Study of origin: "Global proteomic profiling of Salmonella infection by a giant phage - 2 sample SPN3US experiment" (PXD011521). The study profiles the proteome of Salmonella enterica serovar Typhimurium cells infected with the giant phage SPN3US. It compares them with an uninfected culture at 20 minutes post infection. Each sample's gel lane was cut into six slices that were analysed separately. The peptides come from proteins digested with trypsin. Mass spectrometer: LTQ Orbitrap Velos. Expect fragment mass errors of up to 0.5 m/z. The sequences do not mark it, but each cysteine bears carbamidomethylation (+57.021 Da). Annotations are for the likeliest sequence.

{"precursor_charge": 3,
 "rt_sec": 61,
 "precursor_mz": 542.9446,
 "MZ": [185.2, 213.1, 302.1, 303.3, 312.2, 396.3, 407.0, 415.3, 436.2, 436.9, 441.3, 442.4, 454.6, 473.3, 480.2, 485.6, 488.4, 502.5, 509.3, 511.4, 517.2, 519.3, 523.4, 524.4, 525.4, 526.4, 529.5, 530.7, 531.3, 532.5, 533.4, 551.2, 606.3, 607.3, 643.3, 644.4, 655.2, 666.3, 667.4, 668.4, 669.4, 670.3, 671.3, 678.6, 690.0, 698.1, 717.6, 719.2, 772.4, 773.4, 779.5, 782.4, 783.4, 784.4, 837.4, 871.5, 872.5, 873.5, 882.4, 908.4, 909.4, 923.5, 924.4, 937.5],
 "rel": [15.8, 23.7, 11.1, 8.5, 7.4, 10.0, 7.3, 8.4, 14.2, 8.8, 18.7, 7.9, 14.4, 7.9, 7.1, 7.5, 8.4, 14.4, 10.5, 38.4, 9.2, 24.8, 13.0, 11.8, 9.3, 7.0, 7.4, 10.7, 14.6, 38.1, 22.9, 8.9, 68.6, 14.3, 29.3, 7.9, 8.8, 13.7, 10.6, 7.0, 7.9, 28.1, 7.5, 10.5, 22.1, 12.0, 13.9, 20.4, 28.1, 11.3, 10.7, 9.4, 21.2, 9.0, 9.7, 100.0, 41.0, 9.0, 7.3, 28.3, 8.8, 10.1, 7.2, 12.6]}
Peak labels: 519.3: y_4; 606.3: y_5 +S; 719.2: y_6 +L; 396.3: b_5; 509.3: b_6 +L; 312.2: b_7²⁺ +N; 837.4: b_9 +VD; 908.4: b_10 +A; 511.4: b_11²⁺ +L; 772.4: y_7-H2O; 607.3: y_5 iso1; 773.4: y_7-H2O iso1; 909.4: b_10 iso1
Plausible peptides: {"GPVAALNVDALSEDQK": "90%"}
Modified residues: none
Chemical formula: C69H115N19O26
Calculated mass: 1625.8261 Da
Precursor error: -8.7 ppm
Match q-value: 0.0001
Measured neutral mass: 1625.812 Da
Stretches of unproven order: G1-A5, V8-D9, E13-K16